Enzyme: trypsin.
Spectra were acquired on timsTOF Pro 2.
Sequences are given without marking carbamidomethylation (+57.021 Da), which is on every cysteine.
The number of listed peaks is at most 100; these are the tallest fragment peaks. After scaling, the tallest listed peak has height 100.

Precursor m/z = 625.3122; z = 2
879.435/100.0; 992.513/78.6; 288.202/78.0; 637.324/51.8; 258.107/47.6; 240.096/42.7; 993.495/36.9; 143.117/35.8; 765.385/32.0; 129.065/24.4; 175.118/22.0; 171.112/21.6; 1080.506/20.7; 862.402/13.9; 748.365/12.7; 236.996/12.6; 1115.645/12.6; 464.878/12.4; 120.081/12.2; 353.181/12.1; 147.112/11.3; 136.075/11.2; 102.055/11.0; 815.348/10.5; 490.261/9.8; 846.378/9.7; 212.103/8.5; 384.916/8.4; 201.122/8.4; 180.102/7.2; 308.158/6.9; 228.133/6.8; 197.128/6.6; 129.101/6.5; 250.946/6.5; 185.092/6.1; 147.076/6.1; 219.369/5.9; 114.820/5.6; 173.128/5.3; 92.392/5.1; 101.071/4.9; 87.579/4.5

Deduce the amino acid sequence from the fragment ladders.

The precursor appears at m/z 625.3122 with charge 2+; its neutral mass is 1248.610 Da.

y ladder (C-terminus first), start = water + proton (19.018):
y1 175.118: +156.100 = R
y2 288.202: +113.084 = L/I
y4 490.261: +202.059 = maybe A + M, or D + S; order not shown
y5 637.324: +147.063 = F
y6 765.385: +128.061 = Q
y7 879.435: +114.050 = N
y8 992.513: +113.078 = L/I
MH+ minus the last y ion: 257.10 = maybe A + W, or E + Q; order not shown

Reading, N- to C-terminus: [gap 257.10]LNQF[gap 202.059]LR (unresolved stretches are given as masses). I and L are not distinguished.

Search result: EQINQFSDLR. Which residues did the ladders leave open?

EQ weighs 257.101, for the gap of 257.10.
SD weighs 202.059, for the gap of 202.059.
Whole peptide: calculated 1248.610 Da, measured 1248.610.

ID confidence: high
Fragment ions:
175.118 y1
288.202 y2
490.261 y4
637.324 y5
765.385 y6
879.435 y7
992.513 y8
258.107 b2
748.365 y6-NH3
862.402 y7-NH3
240.096 b2-H2O
353.181 b3-H2O
102.055 a1
228.133 int(IN)
101.071 Q immonium
120.081 F immonium